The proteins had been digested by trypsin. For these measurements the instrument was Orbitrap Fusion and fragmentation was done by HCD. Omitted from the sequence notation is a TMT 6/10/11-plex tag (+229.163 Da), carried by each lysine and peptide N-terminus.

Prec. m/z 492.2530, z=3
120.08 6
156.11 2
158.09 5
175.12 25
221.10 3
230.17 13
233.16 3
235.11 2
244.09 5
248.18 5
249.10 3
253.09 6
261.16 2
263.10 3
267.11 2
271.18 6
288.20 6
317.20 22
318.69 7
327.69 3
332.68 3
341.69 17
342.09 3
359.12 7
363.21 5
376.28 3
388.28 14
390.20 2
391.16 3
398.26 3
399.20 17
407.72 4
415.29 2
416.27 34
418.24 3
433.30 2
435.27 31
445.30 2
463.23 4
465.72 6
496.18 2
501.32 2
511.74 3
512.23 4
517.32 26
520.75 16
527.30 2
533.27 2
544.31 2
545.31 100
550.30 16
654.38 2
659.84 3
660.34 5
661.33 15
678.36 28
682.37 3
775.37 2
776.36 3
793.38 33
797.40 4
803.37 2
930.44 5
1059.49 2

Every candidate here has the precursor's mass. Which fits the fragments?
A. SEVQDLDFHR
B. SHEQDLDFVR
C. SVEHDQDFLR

C, i.e. SVEHDQDFLR. For the b and y ions, the match counts are 5 for A, 2 for B and 18 for C.

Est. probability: 99%
Assigned peaks: imm. F (120.08); y1-NH3 (158.09); y1 (175.12); whole tag (230.17); internal FL-CO (233.16); internal DF-CO (235.11); internal DQ (244.09); internal EH-H2O (249.10); internal HD (253.09); internal FL (261.16); internal DF (263.10); internal EH (267.11); y2-NH3 (271.18); y2 (288.20); b1 (317.20); b4-H2O++ (332.68); b4++ (341.69); internal DQD (359.12); a2 (388.28); b5-H2O++ (390.20); internal QDF (391.16); b2-H2O (398.26); b5++ (399.20); b2 (416.27); y3-NH3 (418.24); y3 (435.27); b6++ (463.23); y7++ (465.72); internal HDQD (496.18); b7-H2O++ (511.74); b7-NH3++ (512.23); a3 (517.32); b7++ (520.75); b3-H2O (527.30); y4-NH3 (533.27); b3 (545.31); y4 (550.30); a4 (654.38); y5-H2O (660.34); y5-NH3 (661.33); y5 (678.36); b4 (682.37); y6-H2O (775.37); y6-NH3 (776.36); y6 (793.38); b5 (797.40); y7 (930.44); y8 (1059.49)